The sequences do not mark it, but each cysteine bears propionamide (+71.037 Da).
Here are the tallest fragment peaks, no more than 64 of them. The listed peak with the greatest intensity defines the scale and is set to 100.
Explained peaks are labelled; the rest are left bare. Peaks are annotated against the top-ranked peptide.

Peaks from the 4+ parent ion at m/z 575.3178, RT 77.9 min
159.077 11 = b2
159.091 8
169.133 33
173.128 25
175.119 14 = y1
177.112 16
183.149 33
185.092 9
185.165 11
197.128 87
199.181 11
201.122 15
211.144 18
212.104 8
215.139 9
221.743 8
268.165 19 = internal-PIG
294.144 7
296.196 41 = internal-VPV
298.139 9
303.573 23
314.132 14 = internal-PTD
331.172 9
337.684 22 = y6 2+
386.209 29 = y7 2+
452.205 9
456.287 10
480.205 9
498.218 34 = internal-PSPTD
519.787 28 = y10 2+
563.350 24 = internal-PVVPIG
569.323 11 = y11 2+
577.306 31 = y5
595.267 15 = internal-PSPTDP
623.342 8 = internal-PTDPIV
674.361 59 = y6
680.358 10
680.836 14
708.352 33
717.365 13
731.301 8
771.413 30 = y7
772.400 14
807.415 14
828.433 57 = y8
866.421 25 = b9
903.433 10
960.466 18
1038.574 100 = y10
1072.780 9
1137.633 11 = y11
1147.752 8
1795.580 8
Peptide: ASPSPTDPIVPVVPIGPPPTGFR
Confidence: fairly confident, 90%
Chemical formula: C107H168N26O30
Precursor error: +0.1 ppm
Explained intensity: 52%
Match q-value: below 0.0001
Neutral mass: 2297.242 Da

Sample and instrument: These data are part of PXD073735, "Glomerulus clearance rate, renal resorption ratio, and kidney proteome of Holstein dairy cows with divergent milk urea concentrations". The sample is from Bos taurus. Sample details: strain: German Holstein; material: kidney cortex and medulla; medium: total mixed ration, 15% crude protein. Proteins were proteolysed with trypsin. Acquired on Q Exactive HF.